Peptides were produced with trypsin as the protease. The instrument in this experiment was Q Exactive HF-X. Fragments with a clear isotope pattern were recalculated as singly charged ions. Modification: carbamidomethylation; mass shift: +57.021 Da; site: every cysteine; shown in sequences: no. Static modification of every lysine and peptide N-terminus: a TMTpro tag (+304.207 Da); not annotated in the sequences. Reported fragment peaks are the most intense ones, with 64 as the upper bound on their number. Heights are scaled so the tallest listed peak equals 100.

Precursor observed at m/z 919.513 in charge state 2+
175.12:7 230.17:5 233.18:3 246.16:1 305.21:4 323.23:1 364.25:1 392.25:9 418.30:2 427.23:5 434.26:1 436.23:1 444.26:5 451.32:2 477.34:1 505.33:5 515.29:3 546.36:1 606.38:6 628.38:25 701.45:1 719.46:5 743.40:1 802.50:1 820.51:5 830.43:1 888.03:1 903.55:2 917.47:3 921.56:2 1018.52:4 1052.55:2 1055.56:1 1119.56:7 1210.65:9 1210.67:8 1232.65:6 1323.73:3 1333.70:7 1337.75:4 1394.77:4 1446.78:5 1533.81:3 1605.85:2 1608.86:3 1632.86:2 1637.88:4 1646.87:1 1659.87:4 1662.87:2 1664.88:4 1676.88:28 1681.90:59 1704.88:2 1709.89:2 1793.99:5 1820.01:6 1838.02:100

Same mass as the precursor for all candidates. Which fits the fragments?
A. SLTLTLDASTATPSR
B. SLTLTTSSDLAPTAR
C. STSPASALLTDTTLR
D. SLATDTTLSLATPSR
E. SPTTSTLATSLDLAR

B. Matched b and y ions stand at 11 for A, 22 for B, 3 for C, 5 for D and 4 for E.

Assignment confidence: 99%
Ion assignments:
y1	175.12
y2	246.16
y4	444.26
y5	515.29
y6	628.38
y7	743.40
y8	830.43
y9	917.47
y10	1018.52
y11	1119.56
y12	1232.65
y13	1333.70
y14	1446.78
b1	392.25
b2	505.33
b3	606.38
b4	719.46
b5	820.51
b6	921.56
b9	1210.65
b10	1323.73
b11	1394.77
y4-17	427.23
b4-18	701.45
b5-18	802.50
b6-18	903.55
a1	364.25
a2	477.34
parent	1838.02
intact tag	305.21